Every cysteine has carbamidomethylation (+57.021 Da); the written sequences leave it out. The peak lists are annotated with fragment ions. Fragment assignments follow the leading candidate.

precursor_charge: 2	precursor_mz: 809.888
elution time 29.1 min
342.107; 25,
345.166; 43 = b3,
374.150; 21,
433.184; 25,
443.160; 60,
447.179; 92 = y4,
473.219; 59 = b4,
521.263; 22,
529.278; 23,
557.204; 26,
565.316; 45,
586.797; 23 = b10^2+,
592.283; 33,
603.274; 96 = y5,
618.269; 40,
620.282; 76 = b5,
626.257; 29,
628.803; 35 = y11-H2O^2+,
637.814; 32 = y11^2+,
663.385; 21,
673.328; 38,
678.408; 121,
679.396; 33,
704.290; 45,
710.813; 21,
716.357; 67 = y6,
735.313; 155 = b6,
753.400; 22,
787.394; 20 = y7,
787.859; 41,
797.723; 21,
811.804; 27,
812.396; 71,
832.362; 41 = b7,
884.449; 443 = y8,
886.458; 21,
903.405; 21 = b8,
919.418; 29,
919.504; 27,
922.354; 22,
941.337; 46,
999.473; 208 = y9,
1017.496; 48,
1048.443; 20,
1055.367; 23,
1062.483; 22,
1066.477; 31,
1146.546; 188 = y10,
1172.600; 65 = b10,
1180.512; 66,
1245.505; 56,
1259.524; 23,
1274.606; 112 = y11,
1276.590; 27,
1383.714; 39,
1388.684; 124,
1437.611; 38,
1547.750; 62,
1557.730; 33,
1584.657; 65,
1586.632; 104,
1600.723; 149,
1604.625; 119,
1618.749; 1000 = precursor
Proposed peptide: ACLQFDPALRPDSE
Conf.: 99%
Matched intensity: 58% | Bond coverage: 8 of 13 | Peptide ends: one end was not made by the enzyme

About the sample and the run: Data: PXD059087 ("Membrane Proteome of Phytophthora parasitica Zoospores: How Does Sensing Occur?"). Sample organism: Phytophthora nicotianae. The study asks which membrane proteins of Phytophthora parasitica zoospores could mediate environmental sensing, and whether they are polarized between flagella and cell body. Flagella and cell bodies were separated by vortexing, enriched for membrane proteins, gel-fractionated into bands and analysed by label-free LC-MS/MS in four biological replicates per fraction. Experimental condition: material: zoospore flagella membrane fraction; time: zoospore stage; medium: V8 liquid medium, then 2% water agar for 7 days, zoospores released in water; extract: membrane-enriched (Mem-PER), SDS-PAGE gel band in-gel tryptic digest. The proteins had been digested by trypsin. The spectra were recorded on timsTOF Pro.